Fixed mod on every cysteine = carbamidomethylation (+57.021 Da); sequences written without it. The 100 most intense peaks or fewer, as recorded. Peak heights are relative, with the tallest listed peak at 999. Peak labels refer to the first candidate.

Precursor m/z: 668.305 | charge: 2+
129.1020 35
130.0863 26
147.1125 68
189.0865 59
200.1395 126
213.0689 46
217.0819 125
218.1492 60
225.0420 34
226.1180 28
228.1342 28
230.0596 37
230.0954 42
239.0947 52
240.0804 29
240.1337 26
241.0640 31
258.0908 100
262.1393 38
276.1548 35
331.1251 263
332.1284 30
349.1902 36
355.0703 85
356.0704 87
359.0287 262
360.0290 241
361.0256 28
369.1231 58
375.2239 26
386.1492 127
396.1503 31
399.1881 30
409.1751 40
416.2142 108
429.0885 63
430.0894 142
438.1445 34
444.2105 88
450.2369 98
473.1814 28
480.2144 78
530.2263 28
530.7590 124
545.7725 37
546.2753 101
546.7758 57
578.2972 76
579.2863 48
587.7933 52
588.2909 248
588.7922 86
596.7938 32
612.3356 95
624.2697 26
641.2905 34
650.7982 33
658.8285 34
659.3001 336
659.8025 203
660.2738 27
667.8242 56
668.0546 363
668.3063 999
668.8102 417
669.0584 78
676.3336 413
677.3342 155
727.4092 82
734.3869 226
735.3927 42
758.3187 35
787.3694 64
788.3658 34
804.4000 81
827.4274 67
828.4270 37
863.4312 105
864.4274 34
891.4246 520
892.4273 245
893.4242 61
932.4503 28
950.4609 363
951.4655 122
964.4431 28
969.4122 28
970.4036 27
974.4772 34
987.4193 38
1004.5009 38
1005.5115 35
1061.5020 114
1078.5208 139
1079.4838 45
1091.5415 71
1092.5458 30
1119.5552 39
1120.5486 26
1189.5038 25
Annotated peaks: y1 = 147.1125, y2 = 218.1492, y3 = 349.1902, y4 = 450.2369, y5 = 578.2972, y7 = 734.3869, y8 = 863.4312, y9 = 950.4609, y10 = 1078.5208, y11²⁺ = 588.2909, b2 = 258.0908, b3 = 386.1492, b4 = 473.1814, b7 = 758.3187, b9 = 987.4193, b11 = 1189.5038, y1-H2O = 129.1020, y1-NH3 = 130.0863, y2-H2O = 200.1395, y9-H2O = 932.4503, y10-NH3 = 1061.5020, y10-H2O²⁺ = 530.7590, y11-H2O²⁺ = 579.2863, b2-H2O = 240.0804, b3-NH3 = 369.1231, b9-H2O = 969.4122, a2 = 230.0954, parent-H2O²⁺ = 659.3001, parent²⁺ = 668.3063, y11²⁺ isotope = 588.7922, parent-H2O²⁺ isotope = 659.8025, parent²⁺ isotope = 668.8102, y7 isotope = 735.3927, y8 isotope = 864.4274, y9 isotope = 951.4655
Proposed sequence: CPQSEGVQTMAK
P(correct): 0.99
Monoisotopic mass: 1334.5959 Da; Intensity explained: 47%; Backbone bonds with an ion: 10 of 11; Precursor neutral mass: 1334.595 Da
Probable second peptide in the scan: SENISQPVAM(ox)DK/2 at m/z 667.82, with b2 = 217.0819, y2 = 262.1393, b3 = 331.1251, y3 = 409.1751, b4 = 444.2105, y4 = 480.2144, y6 = 676.3336, y8 = 891.4246

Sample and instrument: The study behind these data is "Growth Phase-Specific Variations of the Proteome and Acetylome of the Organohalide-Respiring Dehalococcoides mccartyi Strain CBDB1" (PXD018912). Sample from Dehalococcoides mccartyi CBDB1. Experimental condition: strain: CBDB1; material: cells; medium: carbonate-buffered synthetic medium with acetate, hydrogen and 1,2,3-trichlorobenzene. Protease used: trypsin.